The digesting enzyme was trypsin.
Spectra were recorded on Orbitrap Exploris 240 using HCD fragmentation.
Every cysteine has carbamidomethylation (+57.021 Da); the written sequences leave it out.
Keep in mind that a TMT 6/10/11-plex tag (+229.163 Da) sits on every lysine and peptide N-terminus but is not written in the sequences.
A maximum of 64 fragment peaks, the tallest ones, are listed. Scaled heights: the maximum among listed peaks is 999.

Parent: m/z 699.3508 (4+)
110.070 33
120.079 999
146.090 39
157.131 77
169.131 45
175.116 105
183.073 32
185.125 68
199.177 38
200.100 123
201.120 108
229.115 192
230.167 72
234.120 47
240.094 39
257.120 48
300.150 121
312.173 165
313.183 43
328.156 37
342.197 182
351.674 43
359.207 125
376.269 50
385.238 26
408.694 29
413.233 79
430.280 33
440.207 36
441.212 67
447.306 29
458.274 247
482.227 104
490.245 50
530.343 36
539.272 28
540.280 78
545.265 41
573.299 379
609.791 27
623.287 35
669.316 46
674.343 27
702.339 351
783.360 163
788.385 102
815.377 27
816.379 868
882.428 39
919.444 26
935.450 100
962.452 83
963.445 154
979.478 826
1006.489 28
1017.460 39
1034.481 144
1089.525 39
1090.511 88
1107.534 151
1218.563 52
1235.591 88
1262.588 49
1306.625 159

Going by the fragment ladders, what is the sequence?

Precursor neutral mass is 2793.374 Da (m/z 699.3508, charge state 4+).

The y series goes from the C-terminus, and its starting value is water plus a proton (19.018):
y1 175.116: +156.098 = R
y2 312.173: +137.057 = H
y3 441.212: +129.039 = E
y4 540.280: +99.068 = V
y5 669.316: +129.036 = E
y6 783.360: +114.044 = N
y7 882.428: +99.068 = V
y8 979.478: +97.050 = P
y9 1107.534: +128.056 = Q
y10 1235.591: +128.057 = Q
y11 1306.625: +71.034 = A
Beyond the last y ion, up to the whole peptide (MH+): 1487.76 = a stretch that the mass alone does not identify

The b series goes from the N-terminus, and its starting value is a proton (1.007):
b1 359.207: +358.200 = E with the terminal +229.16
b2 458.274: +99.067 = V
b3 573.299: +115.025 = perhaps D
b4 702.339: +129.040 = E
b5 816.379: +114.040 = N
b6 963.445: +147.066 = F
b7 1034.481: +71.036 = A
b9 1262.588: +228.107 = a gap (could be D + L/I, or E + V, or M + P, in either order)

Across the two ladders, b 1262.588 to the complement of y 1306.625: 226.18 = perhaps L/I + L/I

Together the steps give EV{115.025}ENFA{228.107}{226.18}AQQPVNEVEHR, with each open stretch written as its mass.

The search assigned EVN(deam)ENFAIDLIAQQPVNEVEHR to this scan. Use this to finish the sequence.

N(deam) weighs 115.027, for the gap of 115.025.
ID weighs 228.111, for the gap of 228.107.
LI weighs 226.168, for the gap of 226.18.
Its calculated mass is 2793.414 Da, and the precursor gives 2793.374.

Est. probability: 99%
Peak labels: 120.08 immonium F; 816.38 b(5); 979.48 y(8); 573.30 b(3); 702.34 b(4); 458.27 b(2); 229.12 internal-ID; 342.20 internal-IDL; 312.17 y(2); 783.36 y(6); 1306.63 y(11); 963.45 b(6); 1107.53 y(9); 1034.48 b(7); 359.21 b(1); 200.10 internal-AQ; 300.15 internal-AID; 201.12 internal-ID-CO; 175.12 y(1); 788.39 a(5); 935.45 a(6); 1090.51 y(9)-NH3; 1235.59 y(10); 962.45 y(8)-NH3; 413.23 internal-AIDL; 540.28 y(4); 157.13 internal-AI-CO; 230.17 intact tag; 185.13 internal-AI; 441.21 y(3); 1218.56 y(10)-NH3; 490.25 y(8)++; 1262.59 b(9); 257.12 internal-QQ; 669.32 y(5); 313.18 internal-IAQ; 545.27 y(9)-H2O++; 882.43 y(7); 1017.46 b(7)-NH3; 1089.53 y(9)-H2O; 328.16 internal-AQQ; 440.21 internal-PVNE; 430.28 a(2); 110.07 immonium H; 1006.49 a(7); 539.27 internal-PVNEV; 674.34 a(4); 609.79 y(10)-NH3++